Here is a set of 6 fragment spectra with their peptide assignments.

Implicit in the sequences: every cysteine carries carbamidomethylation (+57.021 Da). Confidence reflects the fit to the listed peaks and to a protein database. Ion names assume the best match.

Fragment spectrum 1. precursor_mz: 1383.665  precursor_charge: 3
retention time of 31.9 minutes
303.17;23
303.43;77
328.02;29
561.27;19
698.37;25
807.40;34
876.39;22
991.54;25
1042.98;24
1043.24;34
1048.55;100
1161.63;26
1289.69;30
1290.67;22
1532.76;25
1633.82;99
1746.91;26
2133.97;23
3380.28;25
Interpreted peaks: 1048.55 [y9], 1633.82 [y14], 807.40 [y6], 1289.69 [y11], 1746.91 [y15], 1161.63 [y10], 991.54 [y8], 1532.76 [y13], 303.17 [y2], 2133.97 [b21], 561.27 [y4]
Proposed sequence: AGGGTNNEDDLTLGGKEQNFDPATITNEQLGALFVEEQR (confidence 90%)
Elemental formula: C175H274N50O67 | Monoisotopic mass: 4147.9570 Da

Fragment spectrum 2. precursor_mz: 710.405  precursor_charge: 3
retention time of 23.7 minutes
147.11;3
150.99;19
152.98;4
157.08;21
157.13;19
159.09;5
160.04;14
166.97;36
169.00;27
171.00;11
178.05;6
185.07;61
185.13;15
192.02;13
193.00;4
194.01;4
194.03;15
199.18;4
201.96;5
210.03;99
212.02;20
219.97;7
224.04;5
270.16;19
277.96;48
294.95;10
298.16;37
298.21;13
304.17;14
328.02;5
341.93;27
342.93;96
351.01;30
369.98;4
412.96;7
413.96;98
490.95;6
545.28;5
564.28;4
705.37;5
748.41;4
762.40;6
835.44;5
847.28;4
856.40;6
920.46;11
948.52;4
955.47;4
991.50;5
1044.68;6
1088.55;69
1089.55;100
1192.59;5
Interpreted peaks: 157.13 [a2], 185.13 [b2], 298.21 [b3], 835.44 [y8], 1192.59 [y11], 564.28 [y5], 748.41 [y7], 948.52 [y9], 147.11 [y1]
Proposed sequence: ALILGKNKVEDISALANMTK (confidence 90%)
Elemental formula: C93H165N25O29S | Monoisotopic mass: 2128.1926 Da

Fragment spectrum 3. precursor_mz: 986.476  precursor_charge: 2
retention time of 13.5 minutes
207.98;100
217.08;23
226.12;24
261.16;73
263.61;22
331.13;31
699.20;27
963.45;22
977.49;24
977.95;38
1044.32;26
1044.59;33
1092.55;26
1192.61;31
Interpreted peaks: 261.16 [y2], 977.95 [parent-NH3++], 331.13 [b3], 1192.61 [y11], 977.49 [parent-H2O++], 217.08 [b2], 963.45 [y9]
Proposed sequence: SENFSSKTKDLASNAMNK (confidence 90%)
Elemental formula: C81H134N24O31S | Monoisotopic mass: 1970.9368 Da

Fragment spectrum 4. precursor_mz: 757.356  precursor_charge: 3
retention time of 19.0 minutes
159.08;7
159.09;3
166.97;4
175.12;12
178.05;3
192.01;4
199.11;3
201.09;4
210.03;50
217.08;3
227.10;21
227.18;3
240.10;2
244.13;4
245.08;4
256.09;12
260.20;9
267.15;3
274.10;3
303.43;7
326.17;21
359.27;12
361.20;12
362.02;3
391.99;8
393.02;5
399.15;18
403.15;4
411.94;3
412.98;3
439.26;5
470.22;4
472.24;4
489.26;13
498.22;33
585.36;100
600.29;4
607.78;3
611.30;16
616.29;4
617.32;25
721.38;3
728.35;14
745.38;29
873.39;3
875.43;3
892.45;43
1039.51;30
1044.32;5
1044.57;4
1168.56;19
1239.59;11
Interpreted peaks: 892.45 [y6], 1039.51 [y7], 745.38 [y5], 617.32 [y4], 1168.56 [y8], 611.30 [y9-H2O++], 728.35 [y5-NH3], 489.26 [y3], 361.20 [y2], 256.09 [b3-H2O], 175.12 [y1], 1239.59 [y9], 159.08 [b2], 245.08 [internal-DE], 472.24 [y3-NH3], 403.15 [b4], 244.13 [internal-KD], 201.09 [internal-EA], 616.29 [b11++], 600.29 [y4-NH3], 159.09 [W immonium], 875.43 [y6-NH3], 217.08 [internal-TD], 274.10 [b3]
Proposed sequence: GTDEKDKQEAEFFQQQWR (confidence 99%)
Elemental formula: C99H144N28O34 | Monoisotopic mass: 2269.0400 Da

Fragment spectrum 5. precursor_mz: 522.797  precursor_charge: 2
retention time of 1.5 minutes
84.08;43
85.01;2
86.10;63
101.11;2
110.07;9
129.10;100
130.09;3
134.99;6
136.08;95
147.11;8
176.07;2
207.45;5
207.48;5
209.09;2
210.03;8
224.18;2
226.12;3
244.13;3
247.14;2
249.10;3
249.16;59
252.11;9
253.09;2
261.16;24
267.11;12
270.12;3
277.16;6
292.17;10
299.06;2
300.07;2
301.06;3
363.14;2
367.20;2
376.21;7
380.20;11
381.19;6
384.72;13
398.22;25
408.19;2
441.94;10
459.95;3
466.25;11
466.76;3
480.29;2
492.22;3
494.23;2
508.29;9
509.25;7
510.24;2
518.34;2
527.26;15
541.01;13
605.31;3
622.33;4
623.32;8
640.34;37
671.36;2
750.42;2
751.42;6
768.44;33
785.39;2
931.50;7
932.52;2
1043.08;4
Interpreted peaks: 129.10 [y1-H2O], 136.08 [Y immonium], 86.10 [L/I immonium], 249.16 [a2], 84.08 [K-NH3 immonium], 640.34 [y5], 768.44 [y6], 398.22 [y3], 261.16 [y2], 527.26 [y4], 384.72 [y6++], 267.11 [internal-EH], 466.25 [y7++], 292.17 [internal-YK], 252.11 [internal-HN], 508.29 [internal-KIEH], 110.07 [H immonium], 623.32 [y5-NH3], 147.11 [y1], 376.21 [y6-NH3++], 931.50 [y7], 509.25 [y4-H2O], 751.42 [y6-NH3], 381.19 [y3-NH3], 277.16 [b2], 244.13 [y2-NH3], 249.10 [internal-EH-H2O], 130.09 [y1-NH3], 101.11 [K immonium], 518.34 [b4], 750.42 [y6-H2O]
Proposed sequence: LYKIEHNK (confidence 99%)
Elemental formula: C48H77N13O13 | Monoisotopic mass: 1043.5764 Da

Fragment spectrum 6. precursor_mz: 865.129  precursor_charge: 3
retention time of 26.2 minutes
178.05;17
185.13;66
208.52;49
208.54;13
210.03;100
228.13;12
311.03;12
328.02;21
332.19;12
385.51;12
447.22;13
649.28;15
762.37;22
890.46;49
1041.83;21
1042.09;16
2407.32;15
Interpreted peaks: 185.13 [b2], 890.46 [y8], 762.37 [y7], 649.28 [y6], 447.22 [y4], 332.19 [y3]
Proposed sequence: AILNTDVKSYDEIIKKLSDDANK (confidence 90%)
Elemental formula: C113H189N29O40 | Monoisotopic mass: 2592.3647 Da

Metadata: The protein sample was treated with trypsin for digestion. Peptides were fragmented with HCD and the spectra were recorded on Q Exactive HF.